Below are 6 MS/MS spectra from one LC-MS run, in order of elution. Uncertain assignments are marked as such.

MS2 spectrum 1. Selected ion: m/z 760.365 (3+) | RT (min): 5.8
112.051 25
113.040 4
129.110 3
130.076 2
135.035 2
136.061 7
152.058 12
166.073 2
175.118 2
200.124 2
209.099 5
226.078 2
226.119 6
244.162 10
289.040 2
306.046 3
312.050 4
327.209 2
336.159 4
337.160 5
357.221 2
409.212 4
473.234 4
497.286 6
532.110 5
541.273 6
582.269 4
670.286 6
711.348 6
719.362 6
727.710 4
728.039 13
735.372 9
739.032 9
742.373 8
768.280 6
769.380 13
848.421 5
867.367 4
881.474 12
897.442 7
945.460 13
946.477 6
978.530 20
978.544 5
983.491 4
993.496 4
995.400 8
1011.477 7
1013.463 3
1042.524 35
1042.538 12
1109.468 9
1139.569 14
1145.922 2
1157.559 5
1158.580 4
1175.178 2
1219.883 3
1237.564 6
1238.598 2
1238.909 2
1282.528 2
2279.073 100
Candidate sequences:
1) SRLS[Phospho]DEVQNKPPEQVTM[Oxidation]PK 85%
2) S[Phospho]RLSDEVQNKPPEQVTM[Oxidation]PK 10%
Intensity explained: 31%
Matched peaks (first sequence):
y2: 244.162
b3: 357.221
y8^2+: 473.234
b5-H3PO4: 541.273
y6: 719.362
precursor-H3PO4^3+: 727.710
b6: 768.280
b7-H3PO4: 769.380
y7: 848.421
b7: 867.367
b8-H3PO4: 897.442
y8: 945.460
b8: 995.400
b9-H3PO4: 1011.477
y9: 1042.524
b9: 1109.468
b10-H3PO4: 1139.569
b10: 1237.564

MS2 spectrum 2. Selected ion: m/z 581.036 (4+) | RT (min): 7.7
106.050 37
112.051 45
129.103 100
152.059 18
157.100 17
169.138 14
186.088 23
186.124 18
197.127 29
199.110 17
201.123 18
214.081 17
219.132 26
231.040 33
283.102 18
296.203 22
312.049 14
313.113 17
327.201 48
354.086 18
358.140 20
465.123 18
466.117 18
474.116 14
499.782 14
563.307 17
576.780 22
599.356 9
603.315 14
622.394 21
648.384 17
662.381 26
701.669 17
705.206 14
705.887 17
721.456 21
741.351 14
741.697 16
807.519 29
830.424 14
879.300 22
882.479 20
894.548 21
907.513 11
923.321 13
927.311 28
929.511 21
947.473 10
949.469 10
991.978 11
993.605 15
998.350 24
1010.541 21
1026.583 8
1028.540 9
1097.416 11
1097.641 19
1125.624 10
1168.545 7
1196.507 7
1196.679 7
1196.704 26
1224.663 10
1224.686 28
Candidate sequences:
1) VGSSSGKPTKPVVVADC[Glutathione]GQLS 85%
2) anything else 15%
Intensity explained: 42%
Matched peaks:
y1: 106.050
a2: 129.103
b2: 157.100
y2-H2O: 201.123
y2: 219.132
int. KPT: 327.201
b12^2+: 563.307
precursor-NH3^4+: 576.780
b7: 603.315
int. PTKPVV: 622.394
b14^2+: 662.381
b19^3+: 701.669
y20^3+: 741.351
y6: 927.311
b10: 929.511
y7: 998.350
y8: 1097.416
b12: 1125.624
y9: 1196.507
a13: 1196.704
b13: 1224.686

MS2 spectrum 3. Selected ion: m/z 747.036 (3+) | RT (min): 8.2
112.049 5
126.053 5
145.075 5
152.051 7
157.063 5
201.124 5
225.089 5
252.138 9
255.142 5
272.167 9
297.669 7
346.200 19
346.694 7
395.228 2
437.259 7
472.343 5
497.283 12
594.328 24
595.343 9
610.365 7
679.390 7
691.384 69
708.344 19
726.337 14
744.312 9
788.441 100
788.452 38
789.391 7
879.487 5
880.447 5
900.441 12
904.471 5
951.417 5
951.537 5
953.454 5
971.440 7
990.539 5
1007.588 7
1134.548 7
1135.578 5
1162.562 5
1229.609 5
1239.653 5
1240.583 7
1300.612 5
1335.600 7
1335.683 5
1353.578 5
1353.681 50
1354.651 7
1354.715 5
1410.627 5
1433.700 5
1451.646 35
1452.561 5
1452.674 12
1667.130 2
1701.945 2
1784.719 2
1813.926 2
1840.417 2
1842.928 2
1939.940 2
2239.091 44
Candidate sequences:
1) LSS[Phospho]IARPTAQGSSDPPPPQPR 90%
2) LS[Phospho]SIARPTAQGSSDPPPPQPR 5%
Intensity explained: 61%
Matched peaks (first sequence):
b2: 201.124
y2-NH3: 255.142
y2: 272.167
y5^2+: 297.669
y6^2+: 346.200
y4: 497.283
y5: 594.328
b6-H3PO4: 610.365
y6: 691.384
b6: 708.344
b14^2+: 726.337
y7: 788.441
b9-H3PO4: 879.487
y11: 1134.548
b11: 1162.562
b14-H3PO4: 1353.681
b14: 1451.646
precursor: 2239.091

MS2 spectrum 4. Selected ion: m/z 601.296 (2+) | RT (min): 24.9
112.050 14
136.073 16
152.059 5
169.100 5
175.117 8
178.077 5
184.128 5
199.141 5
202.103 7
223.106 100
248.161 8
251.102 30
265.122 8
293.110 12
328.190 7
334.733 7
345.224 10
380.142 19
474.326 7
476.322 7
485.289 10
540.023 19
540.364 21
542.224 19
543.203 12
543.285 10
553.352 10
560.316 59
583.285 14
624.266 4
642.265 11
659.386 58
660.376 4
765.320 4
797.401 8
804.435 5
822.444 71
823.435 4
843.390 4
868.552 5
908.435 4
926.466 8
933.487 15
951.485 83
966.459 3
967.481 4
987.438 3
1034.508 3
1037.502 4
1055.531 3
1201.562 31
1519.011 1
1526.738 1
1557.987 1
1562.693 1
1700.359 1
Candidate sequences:
1) SYEYVSQGLR 99%
Intensity explained: 65%
Matched peaks:
immonium Y: 136.073
y1: 175.117
a2: 223.106
b2: 251.102
int. YE: 293.110
y3: 345.224
b3: 380.142
b4: 543.203
y5-NH3: 543.285
y5: 560.316
b5-H2O: 624.266
b5: 642.265
y6: 659.386
y7-H2O: 804.435
y7: 822.444
y8-H2O: 933.487
y8: 951.485

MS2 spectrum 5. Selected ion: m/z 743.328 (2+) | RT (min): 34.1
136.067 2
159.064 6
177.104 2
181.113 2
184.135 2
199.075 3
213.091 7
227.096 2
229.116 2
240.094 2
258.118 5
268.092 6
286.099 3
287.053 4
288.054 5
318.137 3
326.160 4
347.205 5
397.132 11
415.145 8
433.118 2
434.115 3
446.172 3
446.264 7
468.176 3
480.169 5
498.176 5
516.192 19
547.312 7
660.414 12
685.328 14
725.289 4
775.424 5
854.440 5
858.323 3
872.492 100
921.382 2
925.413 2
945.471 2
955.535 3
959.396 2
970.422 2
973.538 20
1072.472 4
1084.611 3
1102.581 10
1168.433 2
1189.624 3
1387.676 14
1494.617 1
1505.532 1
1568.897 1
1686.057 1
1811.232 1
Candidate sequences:
1) AS[Phospho]GSETPDLTVATR at M+1 75%
2) ASGS[Phospho]ETPDLTVATR at M+1 10%
Matched peaks (first sequence):
y3: 347.205
y4: 446.264
y5: 547.312
y6: 660.414
y7: 775.424
y8: 872.492
y9-H2O: 955.535
y9: 973.538
y10: 1102.581
y11: 1189.624

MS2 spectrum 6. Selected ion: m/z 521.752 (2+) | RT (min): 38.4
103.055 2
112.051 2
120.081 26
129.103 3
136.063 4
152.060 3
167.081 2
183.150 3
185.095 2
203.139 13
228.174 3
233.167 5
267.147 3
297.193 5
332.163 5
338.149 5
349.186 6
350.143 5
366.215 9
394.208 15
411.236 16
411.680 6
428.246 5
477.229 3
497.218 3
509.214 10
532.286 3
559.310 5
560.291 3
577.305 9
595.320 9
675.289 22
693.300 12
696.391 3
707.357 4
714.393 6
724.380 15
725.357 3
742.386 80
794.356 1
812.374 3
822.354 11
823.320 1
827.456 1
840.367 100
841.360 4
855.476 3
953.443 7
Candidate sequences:
1) KVS[Phospho]NPSFIA 99%
Intensity explained: 73%
Matched peaks:
immonium F: 120.081
y2: 203.139
b2: 228.174
b3-H3PO4: 297.193
int. PSF: 332.163
b6-H2O^2+: 338.149
b4-H3PO4: 411.236
b7-H2O^2+: 411.680
b8-H3PO4^2+: 428.246
b8^2+: 477.229
b4: 509.214
b6-H3PO4: 595.320
b6-H2O: 675.289
b6: 693.300
b7-H3PO4: 742.386
a7: 812.374
b7-H2O: 822.354
b7: 840.367
b8-H3PO4: 855.476
b8: 953.443

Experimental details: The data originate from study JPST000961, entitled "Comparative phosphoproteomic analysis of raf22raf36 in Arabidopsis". Taxonomy: Arabidopsis thaliana. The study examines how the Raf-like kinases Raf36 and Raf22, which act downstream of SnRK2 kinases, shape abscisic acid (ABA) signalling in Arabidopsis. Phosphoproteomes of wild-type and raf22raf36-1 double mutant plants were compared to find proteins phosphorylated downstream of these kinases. Proteins were digested with trypsin. Measurements were performed with TripleTOF 5600 as the instrument.